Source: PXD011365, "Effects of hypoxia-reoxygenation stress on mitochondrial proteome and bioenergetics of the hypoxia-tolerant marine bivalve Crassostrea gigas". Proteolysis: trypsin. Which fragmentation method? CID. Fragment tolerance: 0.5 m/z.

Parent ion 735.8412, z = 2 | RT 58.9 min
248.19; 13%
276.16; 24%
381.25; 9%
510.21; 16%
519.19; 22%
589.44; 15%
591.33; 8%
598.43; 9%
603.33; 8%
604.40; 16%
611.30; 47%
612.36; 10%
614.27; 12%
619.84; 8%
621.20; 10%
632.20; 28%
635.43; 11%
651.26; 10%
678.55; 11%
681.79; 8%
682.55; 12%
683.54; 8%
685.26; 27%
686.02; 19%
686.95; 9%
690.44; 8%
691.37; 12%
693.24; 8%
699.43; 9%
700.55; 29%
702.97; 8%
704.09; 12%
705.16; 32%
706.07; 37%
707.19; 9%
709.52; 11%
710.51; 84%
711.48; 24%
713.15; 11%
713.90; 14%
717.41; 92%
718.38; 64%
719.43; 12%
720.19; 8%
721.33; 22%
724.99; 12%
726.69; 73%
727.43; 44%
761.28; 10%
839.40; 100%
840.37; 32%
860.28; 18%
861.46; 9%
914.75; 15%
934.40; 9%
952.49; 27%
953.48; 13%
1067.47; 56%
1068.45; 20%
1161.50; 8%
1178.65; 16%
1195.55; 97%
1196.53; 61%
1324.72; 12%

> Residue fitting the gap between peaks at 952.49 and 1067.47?
The residue mass of aspartate (D) is 115.03, which matches the gap of 114.98.

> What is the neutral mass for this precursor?
1469.668 Da, which is the difference m/z − 1.00728 multiplied by 2.

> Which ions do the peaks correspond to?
{"y3 +AYK": 381.25, "y4 +E": 510.21, "y5 +T": 611.30, "y6 +V": 710.51, "y7 +E": 839.40, "y8 +I": 952.49, "y9 +D": 1067.47, "y10 +Q": 1195.55, "y10^2": 598.43, "y11^2 +C(pam)": 685.26, "b2 +TC(pam)": 276.16, "b4 +QD": 519.19, "b5 +I": 632.20, "b6 +E": 761.28, "b7 +V": 860.28, "b10 +TEA": 1161.50, "b5-H2O": 614.27, "a2": 248.19, "parent-H2O^2": 726.69, "y5 M+1": 612.36, "y6 M+1": 711.48, "y7 M+1": 840.37, "b7 M+1": 861.46, "y8 M+1": 953.48, "y9 M+1": 1068.45, "y10 M+1": 1196.53}

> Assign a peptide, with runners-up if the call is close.
TC(pam)QDIEVTEAYK (90%)

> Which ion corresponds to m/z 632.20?
Ion: b5. m/z: 632.20. Corresponds to the first 5 residues (TCQDI), charge 1+.

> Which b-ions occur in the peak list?
b2, b4, b5, b6, b7 and b10.

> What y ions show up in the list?
y3, y4, y5, y6, y7, y8, y9, y10 and y11.